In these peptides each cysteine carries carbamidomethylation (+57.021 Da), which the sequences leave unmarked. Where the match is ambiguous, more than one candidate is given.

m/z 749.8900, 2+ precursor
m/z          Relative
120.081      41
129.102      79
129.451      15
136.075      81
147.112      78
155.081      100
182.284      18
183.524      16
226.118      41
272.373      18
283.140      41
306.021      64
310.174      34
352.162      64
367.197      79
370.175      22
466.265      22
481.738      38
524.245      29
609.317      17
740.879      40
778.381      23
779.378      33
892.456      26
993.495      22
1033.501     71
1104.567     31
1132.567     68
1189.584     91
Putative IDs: {"[Acetyl]-SRVTQSNFAVGYK": 0.25, "another sequence or form": 0.75}
Peak assignments: 120.081 (Imm-F) | 129.102 (y1-18) | 136.075 (Imm-Y) | 147.112 (y1) | 310.174 (y2) | 367.197 (y3) | 466.265 (y4) | 481.738 (b8^2+) | 740.879 (p-18^2+) | 1033.501 (b9) | 1132.567 (b10) | 1189.584 (b11)

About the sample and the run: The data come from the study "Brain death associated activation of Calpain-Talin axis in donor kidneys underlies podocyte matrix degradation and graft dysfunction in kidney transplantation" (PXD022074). The sample was obtained from Homo sapiens. Sample conditions: run type: fraction series; material: kidney cortex biopsy, pooled; fraction: gel slice 17. Digestion of the proteins employed trypsin. Data were collected on Q Exactive HF.